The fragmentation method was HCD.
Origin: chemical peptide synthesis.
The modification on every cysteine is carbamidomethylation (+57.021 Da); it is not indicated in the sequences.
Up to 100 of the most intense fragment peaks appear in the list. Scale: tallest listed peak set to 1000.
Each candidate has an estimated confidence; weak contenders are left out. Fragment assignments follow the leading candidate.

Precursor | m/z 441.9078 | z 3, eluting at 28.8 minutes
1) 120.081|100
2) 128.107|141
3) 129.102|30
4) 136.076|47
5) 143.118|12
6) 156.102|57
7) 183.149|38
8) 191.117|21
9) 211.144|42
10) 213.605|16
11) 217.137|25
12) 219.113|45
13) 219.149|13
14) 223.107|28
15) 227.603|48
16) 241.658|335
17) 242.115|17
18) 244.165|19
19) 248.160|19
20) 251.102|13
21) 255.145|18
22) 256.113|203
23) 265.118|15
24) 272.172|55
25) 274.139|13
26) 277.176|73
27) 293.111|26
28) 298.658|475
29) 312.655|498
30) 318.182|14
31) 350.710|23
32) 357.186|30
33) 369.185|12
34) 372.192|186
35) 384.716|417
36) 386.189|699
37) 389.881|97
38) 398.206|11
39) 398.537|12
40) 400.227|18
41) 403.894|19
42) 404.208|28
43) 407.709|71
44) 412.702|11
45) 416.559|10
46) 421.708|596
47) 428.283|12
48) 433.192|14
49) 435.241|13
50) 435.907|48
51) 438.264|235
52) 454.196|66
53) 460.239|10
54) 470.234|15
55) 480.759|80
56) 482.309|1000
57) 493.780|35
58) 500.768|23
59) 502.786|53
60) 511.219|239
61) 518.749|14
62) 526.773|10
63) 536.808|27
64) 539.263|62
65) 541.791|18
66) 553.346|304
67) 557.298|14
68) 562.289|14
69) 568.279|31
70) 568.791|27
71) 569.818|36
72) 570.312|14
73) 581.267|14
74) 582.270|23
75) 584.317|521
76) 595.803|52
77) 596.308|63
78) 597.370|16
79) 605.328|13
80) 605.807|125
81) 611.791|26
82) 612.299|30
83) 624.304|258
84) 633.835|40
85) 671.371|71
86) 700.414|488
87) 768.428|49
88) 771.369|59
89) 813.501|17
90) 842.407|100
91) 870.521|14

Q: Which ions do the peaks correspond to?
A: 272.172 -> y_2 +PR, 482.309 -> y_4 +PL, 241.658 -> y_4 2+, 553.346 -> y_5 +A, 277.176 -> y_5 2+, 700.414 -> y_6 +F, 350.710 -> y_6 2+, 813.501 -> y_7 +I, 870.521 -> y_8 +G, 454.196 -> b_3 +RCH, 227.603 -> b_3 2+, 511.219 -> b_4 +G, 256.113 -> b_4 2+, 624.304 -> b_5 +I, 312.655 -> b_5 2+, 771.369 -> b_6 +F, 386.189 -> b_6 2+, 842.407 -> b_7 +A, 421.708 -> b_7 2+, 470.234 -> b_8 2+ +P, 526.773 -> b_9 2+ +L, 255.145 -> y_2-NH3, 412.702 -> b_7-H2O 2+, 596.308 -> a_5, 435.907 -> precursor-H2O 3+, 183.149 -> int PL-CO, 191.117 -> int FA-CO, 211.144 -> int PL, 219.113 -> int FA, 318.182 -> int GIF, 120.081 -> immonium F

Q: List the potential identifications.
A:
1. RCHGIFAPLPR: 99%